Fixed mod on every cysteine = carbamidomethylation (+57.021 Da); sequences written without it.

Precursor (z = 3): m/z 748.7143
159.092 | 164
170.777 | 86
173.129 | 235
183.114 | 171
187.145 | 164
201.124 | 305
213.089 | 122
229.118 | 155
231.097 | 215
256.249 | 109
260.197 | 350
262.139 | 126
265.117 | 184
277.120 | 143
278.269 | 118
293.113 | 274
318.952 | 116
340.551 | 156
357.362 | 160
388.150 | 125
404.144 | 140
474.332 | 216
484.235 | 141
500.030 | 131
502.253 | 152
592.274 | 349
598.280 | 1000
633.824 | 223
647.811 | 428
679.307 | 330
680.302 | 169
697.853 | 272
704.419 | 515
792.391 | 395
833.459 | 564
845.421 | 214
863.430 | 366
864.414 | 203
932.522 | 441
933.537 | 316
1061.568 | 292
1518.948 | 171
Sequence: TSLAEFIEEYEVETETILK, probable
Modifications: none; Molecular formula: C101H158N20O37; Calculated monoisotopic mass: 2243.1097 Da; Mass error: +5.1 ppm; Matched intensity: 30%; Bonds covered: 8 of 18; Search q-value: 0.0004; Residues the ladder does not order: T1-E5, F6-Y10, T14-E15, L18-K19
What each peak is:
m/z 260.197: y2+
m/z 187.145: y3++
m/z 474.332: y4+
m/z 704.419: y6+
m/z 833.459: y7+
m/z 932.522: y8+
m/z 1061.568: y9+
m/z 502.253: b5+
m/z 863.430: y14-NH3++
m/z 484.235: b5-H2O+

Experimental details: Digestion: trypsin. Fragmentation | HCD.